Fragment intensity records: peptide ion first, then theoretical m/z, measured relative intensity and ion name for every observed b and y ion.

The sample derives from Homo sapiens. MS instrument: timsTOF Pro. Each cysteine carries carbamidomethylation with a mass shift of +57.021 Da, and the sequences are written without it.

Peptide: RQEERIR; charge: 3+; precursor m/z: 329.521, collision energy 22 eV
222.656 ... 774 y3(2+);
285.167 ... 432 b2;
287.177 ... 999 y4(2+);
288.203 ... 621 y2;
351.698 ... 954 y5(2+);
406.722 ... 864 b6(2+);
414.210 ... 558 b3;
415.728 ... 576 y6(2+);
444.304 ... 90 y3;
543.252 ... 306 b4

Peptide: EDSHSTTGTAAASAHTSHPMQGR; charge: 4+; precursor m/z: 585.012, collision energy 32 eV
294.650 ... 335 y5(2+);
360.199 ... 147 y3;
363.179 ... 349 y6(2+);
457.219 ... 734 y8(2+);
469.168 ... 629 b4;
491.239 ... 405 y4;
494.204 ... 426 b10(2+);
525.749 ... 615 y9(2+);
556.200 ... 482 b5;
561.267 ... 356 y10(2+);
565.241 ... 300 b12(2+);
588.292 ... 999 y5;
604.783 ... 678 y11(2+);
640.302 ... 650 y12(2+);
657.247 ... 147 b6;
675.820 ... 454 y13(2+);
711.339 ... 203 y14(2+);
725.351 ... 84 y6;
758.295 ... 349 b7;
790.373 ... 370 y16(2+);
806.845 ... 566 b17(2+);
812.383 ... 210 y7;
815.317 ... 280 b8;
913.431 ... 217 y8;
934.937 ... 538 y19(2+);
987.401 ... 321 b10;
1058.438 ... 77 b11

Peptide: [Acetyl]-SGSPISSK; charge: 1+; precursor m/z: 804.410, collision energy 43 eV
234.145 ... 666 y2;
274.103 ... 559 b3;
321.177 ... 856 y3;
371.156 ... 892 b4;
434.261 ... 547 y4;
484.240 ... 868 b5;
571.272 ... 999 b6;
658.304 ... 559 b7

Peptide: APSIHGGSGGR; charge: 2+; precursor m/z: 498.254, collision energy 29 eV
256.129 ... 197 b3;
289.162 ... 257 y3;
369.213 ... 197 b4;
376.194 ... 221 y4;
433.215 ... 332 y5;
490.237 ... 999 y6;
506.272 ... 312 b5;
563.294 ... 103 b6;
620.315 ... 115 b7;
627.296 ... 912 y7;
707.347 ... 130 b8;
740.380 ... 201 y8;
821.390 ... 166 b10;
827.412 ... 652 y9;
924.465 ... 162 y10